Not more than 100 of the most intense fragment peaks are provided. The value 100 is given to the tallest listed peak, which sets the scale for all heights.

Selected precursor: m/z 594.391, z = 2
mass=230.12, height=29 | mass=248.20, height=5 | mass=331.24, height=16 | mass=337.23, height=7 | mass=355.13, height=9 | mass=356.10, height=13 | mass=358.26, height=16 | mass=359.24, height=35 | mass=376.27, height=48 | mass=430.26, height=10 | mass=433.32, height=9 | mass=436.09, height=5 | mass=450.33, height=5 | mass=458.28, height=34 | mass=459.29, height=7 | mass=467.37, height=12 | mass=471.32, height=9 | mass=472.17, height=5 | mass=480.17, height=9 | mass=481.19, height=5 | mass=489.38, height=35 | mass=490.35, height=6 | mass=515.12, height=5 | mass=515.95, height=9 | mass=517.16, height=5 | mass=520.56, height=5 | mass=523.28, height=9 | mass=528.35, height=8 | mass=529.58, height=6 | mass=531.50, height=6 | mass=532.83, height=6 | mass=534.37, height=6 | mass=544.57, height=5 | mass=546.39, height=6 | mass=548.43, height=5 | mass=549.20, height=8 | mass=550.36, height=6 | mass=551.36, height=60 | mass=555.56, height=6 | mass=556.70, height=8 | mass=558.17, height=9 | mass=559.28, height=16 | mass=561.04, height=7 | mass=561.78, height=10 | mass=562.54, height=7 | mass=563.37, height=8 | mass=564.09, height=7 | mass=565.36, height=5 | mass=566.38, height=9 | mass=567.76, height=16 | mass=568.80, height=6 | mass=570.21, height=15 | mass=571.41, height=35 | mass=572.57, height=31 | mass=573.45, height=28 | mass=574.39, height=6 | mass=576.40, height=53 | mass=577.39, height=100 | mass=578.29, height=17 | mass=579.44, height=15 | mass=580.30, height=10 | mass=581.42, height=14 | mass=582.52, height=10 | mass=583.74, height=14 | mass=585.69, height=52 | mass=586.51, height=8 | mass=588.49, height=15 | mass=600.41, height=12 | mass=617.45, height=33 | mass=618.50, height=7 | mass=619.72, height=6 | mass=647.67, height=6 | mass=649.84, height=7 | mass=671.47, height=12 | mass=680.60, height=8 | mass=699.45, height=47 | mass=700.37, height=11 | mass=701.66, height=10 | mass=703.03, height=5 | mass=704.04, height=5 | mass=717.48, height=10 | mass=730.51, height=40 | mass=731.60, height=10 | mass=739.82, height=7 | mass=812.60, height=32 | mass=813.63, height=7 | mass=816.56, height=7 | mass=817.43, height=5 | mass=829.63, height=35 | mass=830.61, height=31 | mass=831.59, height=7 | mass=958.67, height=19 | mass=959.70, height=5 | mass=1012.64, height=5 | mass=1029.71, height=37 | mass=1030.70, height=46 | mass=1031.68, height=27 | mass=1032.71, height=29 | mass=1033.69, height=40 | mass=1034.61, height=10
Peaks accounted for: y1+ +K(+229.16) = 376.27 | y2+ +L = 489.38 | y4+ +GA = 617.45 | y5+ +I = 730.51 | y6+ +V = 829.63 | b1+ +(+229.16)-E = 359.24 | b2+ +V = 458.28 | b3+ +I = 571.41 | b5+ +GA = 699.45 | b6+ +L = 812.60 | y1-H2O+ = 358.26 | y2-H2O+ = 471.32 | a1+ = 331.24 | a2+ = 430.26 | a5+ = 671.47 | y4-NH3+ or a4+ = 600.41 | p-H2O++ = 585.69 | b2+ isotope = 459.29 | y2+ isotope = 490.35 | y4+ isotope = 618.50 | b5+ isotope = 700.37 | y5+ isotope = 731.60 | b6+ isotope = 813.63
Best candidate: (+229.16)-EVIGALK(+229.16) 0.40 / (+229.16)-EVLGALK(+229.16) 0.40
Neutral mass: 1186.767 Da

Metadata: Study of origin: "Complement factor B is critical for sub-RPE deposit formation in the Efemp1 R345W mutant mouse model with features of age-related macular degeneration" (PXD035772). Source species: Mus musculus. Peptides were generated by digestion with trypsin. Instrument and fragmentation method: Orbitrap Fusion Lumos, CID. The fragment scans are low resolution (about ±0.5 m/z).